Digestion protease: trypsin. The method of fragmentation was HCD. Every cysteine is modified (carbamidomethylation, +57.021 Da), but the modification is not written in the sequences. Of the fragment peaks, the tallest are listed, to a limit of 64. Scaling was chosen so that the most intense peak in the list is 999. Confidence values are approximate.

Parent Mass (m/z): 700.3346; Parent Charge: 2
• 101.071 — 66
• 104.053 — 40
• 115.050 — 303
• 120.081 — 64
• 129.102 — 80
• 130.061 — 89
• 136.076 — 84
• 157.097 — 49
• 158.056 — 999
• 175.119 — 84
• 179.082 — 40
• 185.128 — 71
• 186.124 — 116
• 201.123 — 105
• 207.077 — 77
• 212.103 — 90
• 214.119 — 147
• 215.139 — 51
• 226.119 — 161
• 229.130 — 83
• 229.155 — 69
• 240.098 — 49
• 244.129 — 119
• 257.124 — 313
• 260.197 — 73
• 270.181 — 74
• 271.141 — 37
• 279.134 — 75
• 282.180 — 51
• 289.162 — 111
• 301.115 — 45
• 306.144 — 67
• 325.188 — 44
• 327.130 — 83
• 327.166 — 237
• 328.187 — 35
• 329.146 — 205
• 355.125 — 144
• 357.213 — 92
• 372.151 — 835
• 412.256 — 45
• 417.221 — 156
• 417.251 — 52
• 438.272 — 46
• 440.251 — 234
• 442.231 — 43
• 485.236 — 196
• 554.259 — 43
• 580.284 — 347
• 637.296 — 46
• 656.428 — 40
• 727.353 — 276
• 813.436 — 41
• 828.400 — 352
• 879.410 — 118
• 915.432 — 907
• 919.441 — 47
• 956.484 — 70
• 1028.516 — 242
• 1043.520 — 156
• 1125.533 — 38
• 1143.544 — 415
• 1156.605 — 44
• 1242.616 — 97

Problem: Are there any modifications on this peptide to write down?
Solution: Yes, the peptide bears carbamylation on the N-terminus.

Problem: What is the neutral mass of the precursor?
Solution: 1398.655 Da, from (m/z − 1.00728) × 2.

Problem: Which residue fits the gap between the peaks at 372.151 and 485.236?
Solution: The two peaks differ by 113.085; this matches leucine or isoleucine (L/I), residue mass 113.084.

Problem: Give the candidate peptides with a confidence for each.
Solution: [Carbamyl]-NVDLSTFYQNR
Chance of being right: 99%

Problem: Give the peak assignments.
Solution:
b1	158.056
y7	915.432
b3	372.151
y9	1143.544
y6	828.400
y4	580.284
b2	257.124
y5	727.353
y8	1028.516
b4	485.236
y3	417.221
b3-NH3	355.125
y2	289.162
LS internal	201.123
y10	1242.616
a1	130.061
imm. Y	136.076
y1	175.119
a2	229.130
imm. Q	101.071
imm. F	120.081
b2-NH3	240.098
b5-H2O	554.259
y9-H2O	1125.533
VDL internal	328.187